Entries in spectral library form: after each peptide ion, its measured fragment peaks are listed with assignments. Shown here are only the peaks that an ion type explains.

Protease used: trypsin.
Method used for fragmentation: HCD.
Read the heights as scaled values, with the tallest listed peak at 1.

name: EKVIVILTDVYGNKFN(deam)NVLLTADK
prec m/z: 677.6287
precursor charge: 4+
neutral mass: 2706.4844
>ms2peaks
120.080|0.54 [immonium F]
129.101|0.47 [y(1)-H2O]
136.075|0.54 [immonium Y]
147.112|0.27 [y(1)]
434.221|0.29 [y(4)]
660.389|0.33 [y(6)]
664.437|0.35 [b(6)-H2O]
682.449|0.59 [b(6)]
717.882|0.55 [y(13)^2]
799.408|1.00 [y(14)^2]
848.938|0.30 [y(15)^2]
849.440|0.34 [y(15)^2+i]
873.497|0.25 [y(8)]
906.453|0.50 [y(16)^2]
956.986|0.45 [y(17)^2]
988.527|0.56 [y(9)]
1011.596|0.44 [b(9)]
1135.606|0.31 [y(10)]
END
How sure: 90%
Not ruled out: EKVIVILTDVYGNKFNN(deam)VLLTADK (5%)

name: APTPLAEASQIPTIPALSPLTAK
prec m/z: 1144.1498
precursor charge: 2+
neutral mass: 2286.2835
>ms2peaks
169.099|0.04 [b(2)]
216.099|0.04 [internal SQ]
218.149|0.05 [y(2)]
270.147|0.04 [b(3)]
282.181|0.12 [internal PLA]
319.203|0.04 [y(3)]
411.226|0.14 [internal PLAE]
480.284|0.15 [b(5)]
482.260|0.15 [internal PLAEA]
529.334|0.39 [y(5)]
551.313|0.09 [b(6)]
569.298|0.04 [internal PLAEAS]
579.356|0.06 [internal PALSPL]
616.370|0.19 [y(6)]
662.363|0.10 [b(7)-H2O]
680.368|0.21 [b(7)]
729.444|0.07 [y(7)]
733.401|0.05 [b(8)-H2O]
820.420|0.06 [b(9)-H2O]
897.541|0.66 [y(9)]
966.486|0.14 [b(10)]
1061.546|0.07 [b(11)-H2O]
1079.580|0.22 [b(11)]
1208.726|1.00 [y(12)]
1321.816|0.16 [y(13)]
1536.897|0.10 [y(15)]
1607.954|0.11 [y(16)]
END
How sure: 99%